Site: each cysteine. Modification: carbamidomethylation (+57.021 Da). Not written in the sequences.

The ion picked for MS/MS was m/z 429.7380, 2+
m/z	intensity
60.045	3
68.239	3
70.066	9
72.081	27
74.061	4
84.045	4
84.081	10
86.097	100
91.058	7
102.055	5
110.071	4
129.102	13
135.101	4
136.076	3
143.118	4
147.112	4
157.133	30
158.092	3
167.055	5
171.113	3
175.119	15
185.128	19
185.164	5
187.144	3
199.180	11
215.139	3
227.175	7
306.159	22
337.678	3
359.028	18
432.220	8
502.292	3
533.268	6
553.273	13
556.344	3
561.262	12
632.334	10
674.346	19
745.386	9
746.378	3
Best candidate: LALEQER (favoured, 80%); or LAEEQLR (outside chance, 15%)
Peak assignments (first sequence): y1 175.119, y3 432.220, y4 561.262, y5 674.346, y5²⁺ 337.678, y6 745.386, b2 185.128, y1-NH3 158.092, a2 157.133, imm. E-H2O 84.045, imm. L/I 86.097, imm. E 102.055

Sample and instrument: Species in the dataset: Homo sapiens and Mus musculus. The protein sample was treated with trypsin for digestion. Acquisition instrument: Q Exactive.